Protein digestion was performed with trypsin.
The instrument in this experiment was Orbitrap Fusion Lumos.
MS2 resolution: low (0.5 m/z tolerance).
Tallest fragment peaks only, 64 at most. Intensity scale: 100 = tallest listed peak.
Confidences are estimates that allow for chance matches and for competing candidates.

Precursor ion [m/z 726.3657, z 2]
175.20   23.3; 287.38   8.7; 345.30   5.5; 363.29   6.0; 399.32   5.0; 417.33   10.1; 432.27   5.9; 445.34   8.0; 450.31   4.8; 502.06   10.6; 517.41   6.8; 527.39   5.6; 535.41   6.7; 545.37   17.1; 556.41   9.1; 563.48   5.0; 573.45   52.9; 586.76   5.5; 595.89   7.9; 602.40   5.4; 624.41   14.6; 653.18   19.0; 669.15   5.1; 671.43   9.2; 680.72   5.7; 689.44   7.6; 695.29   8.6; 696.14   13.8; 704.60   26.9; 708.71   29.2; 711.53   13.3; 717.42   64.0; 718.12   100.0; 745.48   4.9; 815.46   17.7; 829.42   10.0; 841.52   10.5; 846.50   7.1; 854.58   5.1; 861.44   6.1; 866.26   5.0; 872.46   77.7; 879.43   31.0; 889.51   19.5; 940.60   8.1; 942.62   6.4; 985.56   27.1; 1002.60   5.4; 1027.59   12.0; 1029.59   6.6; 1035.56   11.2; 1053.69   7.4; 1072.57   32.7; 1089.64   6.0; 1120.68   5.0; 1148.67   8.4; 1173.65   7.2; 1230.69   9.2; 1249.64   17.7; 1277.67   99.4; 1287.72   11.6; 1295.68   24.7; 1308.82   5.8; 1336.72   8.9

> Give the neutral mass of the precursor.
That works out to 1450.717 Da: (m/z − 1.00728) × 2.

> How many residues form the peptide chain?
Residues: 14.

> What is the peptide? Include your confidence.
FGGTSLGSGDRIER
Match confidence: 99%
Runners-up: none close

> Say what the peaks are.
- 1277.67: b13
- 872.46: y8-NH3
- 717.42: precursor-H2O++
- 573.45: y4
- 1072.57: y10-NH3
- 879.43: b10
- 985.56: y9-NH3
- 175.20: y1
- 889.51: y8
- 653.18: y13++
- 1249.64: a13
- 815.46: y7-NH3
- 545.37: b6-H2O
- 624.41: y12++
- 1287.72: y13-NH3
- 1035.56: b11
- 502.06: y9++
- 417.33: y3
- 671.43: y5-NH3
- 1230.69: y12-NH3
- 556.41: y4-NH3
- 1148.67: b12
- 445.34: y8++
- 595.89: y11++
- 689.44: b8-H2O
- 1173.65: y11-NH3
- 535.41: a6
- 861.44: b10-H2O
- 363.29: b4
- 1089.64: y10
- 432.27: b5-H2O
- 345.30: b4-H2O
- 1002.60: y9
- 602.40: b7-H2O
- 399.32: y3-H2O
- 1120.68: a12
- 563.48: b6
- 745.48: y6
- 450.31: b5